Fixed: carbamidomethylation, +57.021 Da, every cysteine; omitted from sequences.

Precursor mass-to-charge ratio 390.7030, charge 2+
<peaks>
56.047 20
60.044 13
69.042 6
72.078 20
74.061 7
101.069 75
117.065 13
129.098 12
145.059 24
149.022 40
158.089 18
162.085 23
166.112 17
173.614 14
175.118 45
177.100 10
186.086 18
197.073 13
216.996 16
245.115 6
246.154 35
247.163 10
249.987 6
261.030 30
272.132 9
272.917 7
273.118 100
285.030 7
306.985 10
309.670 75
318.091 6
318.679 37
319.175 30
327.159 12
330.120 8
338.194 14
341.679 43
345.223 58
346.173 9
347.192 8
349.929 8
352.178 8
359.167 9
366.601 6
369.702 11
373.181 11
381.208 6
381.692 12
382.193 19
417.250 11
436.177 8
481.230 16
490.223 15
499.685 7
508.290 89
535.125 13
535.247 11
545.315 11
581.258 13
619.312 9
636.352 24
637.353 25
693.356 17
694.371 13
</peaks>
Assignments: {"175.118": "y1 +R", "246.154": "y2 +A", "345.223": "y3 +V", "508.290": "y4 +Y", "636.352": "y5 +Q", "318.679": "y5 2+", "693.356": "y6 +G", "347.192": "y6 2+", "145.059": "b2 +SG", "273.118": "b3 +Q", "436.177": "b4 +Y", "535.247": "b5 +V", "158.089": "y1-NH3", "619.312": "y5-NH3", "60.044": "a1", "117.065": "a2", "381.692": "precursor-H2O 2+", "382.193": "precursor-NH3 2+", "186.086": "int. GQ", "72.078": "imm. V", "101.069": "imm. Q"}
Interpretation: SGQYVAR
Estimated confidence: very high
Modified residues: none
Elemental formula: C33H53N11O11
Precursor mass error: -1.5 ppm
Explained intensity: 50%
Bonds covered: 6 of 6
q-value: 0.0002
Protein match: NAD(P)-binding domain-containing protein (L484_021269, W9SIH0)
Residues: 98-104
Observed mass: 779.391 Da

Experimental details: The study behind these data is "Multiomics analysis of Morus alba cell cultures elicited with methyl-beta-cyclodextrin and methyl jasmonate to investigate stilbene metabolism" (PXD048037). The sample comes from Morus alba. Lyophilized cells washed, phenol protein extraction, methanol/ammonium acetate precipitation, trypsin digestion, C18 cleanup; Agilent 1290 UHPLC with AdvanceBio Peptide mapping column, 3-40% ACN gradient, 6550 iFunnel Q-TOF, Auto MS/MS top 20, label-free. Experimental condition: material: suspension culture cells; extract: total protein, phenol extraction, tryptic digest. Protease used: trypsin. MS instrument: 6550 iFunnel Q-TOF LC/MS | fragmentation: CID.